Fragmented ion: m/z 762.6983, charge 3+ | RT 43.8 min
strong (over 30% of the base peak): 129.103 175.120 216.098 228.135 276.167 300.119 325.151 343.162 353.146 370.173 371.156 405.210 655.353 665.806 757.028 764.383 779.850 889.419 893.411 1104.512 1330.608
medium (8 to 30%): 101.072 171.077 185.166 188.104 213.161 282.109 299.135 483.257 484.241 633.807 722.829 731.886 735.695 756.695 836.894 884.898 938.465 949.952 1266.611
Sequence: QSTAINLNNPESQSM[+15.9949]HLETR
ID confidence: 99%
Modified residues: oxidation on M15
Precursor mass error: +1.1 ppm
Intensity explained: 75%
Precursor neutral mass: 2285.073 Da
Ion assignments: y1 = 175.120; y2 = 276.167; y3 = 405.210; y5 = 655.353; y7 = 889.419; y9 = 1104.512; y11 = 1330.608; y11^2 = 665.806; y12^2 = 722.829; y13^2 = 779.850; y15^2 = 893.411; y16^2 = 949.952; b2 = 216.098; b16^2 = 884.898; y11-CH4SO = 1266.611; y11-CH4SO^2 = 633.807; b3-H2O = 299.135; b3-NH3 = 300.119; b4-H2O = 370.173; b4-NH3 = 371.156; b5-H2O = 483.257; b5-NH3 = 484.241; b9-H2O = 938.465; a1 = 101.072; a2 = 188.104; p-H2O^3 = 756.695; p-NH3^3 = 757.028; IN internal = 228.135

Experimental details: The sample was taken from Homo sapiens. Sample details: material: bladder tissue; method: LC-MS/MS, Q Exactive HF. Ions fragmented via HCD.